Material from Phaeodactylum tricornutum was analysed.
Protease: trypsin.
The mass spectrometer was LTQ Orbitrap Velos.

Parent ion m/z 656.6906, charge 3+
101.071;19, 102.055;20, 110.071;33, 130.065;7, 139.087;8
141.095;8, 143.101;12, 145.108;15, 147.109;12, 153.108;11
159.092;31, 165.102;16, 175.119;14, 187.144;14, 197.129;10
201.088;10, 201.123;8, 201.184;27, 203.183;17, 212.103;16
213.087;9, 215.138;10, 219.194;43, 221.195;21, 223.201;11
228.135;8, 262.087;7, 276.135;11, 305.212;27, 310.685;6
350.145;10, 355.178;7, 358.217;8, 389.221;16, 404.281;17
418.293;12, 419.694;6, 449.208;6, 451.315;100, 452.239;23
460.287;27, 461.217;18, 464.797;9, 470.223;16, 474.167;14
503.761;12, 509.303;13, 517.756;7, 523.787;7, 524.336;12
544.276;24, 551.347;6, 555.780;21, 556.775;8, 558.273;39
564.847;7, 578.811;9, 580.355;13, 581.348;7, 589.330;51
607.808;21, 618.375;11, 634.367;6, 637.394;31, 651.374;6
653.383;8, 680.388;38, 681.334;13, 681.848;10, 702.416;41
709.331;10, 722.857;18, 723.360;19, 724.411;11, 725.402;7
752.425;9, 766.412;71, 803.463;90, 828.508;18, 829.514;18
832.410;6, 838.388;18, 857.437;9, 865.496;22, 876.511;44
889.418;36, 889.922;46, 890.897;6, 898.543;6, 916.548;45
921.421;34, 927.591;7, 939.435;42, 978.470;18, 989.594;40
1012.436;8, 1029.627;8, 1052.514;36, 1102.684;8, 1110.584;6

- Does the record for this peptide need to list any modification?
  Yes. Reportable: an iTRAQ 8-plex tag on the N-terminus and oxidation on M1.

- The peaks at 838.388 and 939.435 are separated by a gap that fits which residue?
  The spacing comes out at 101.047. That corresponds to threonine (T), residue mass 101.048.

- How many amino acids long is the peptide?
  14 residues.

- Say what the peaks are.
  - y7, 803.463
- y5, 589.330
- y8, 916.548
- b5, 939.435
- y6, 702.416
- b6, 1052.514
- b5-18, 921.421
- y4, 460.287
- cleaved tag, 305.212
- b1, 452.239
- E immonium, 102.055
- Q immonium, 101.071
- b4, 838.388
- y1, 175.119
- y9, 1029.627
- y8-18, 898.543

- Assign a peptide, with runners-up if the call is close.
  [iTRAQ8plex]-M[Oxidation]QEETLLTLEALTR (0.99)

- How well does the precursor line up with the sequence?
  m/z calculated: 656.6923. Resulting error: -2.7 ppm.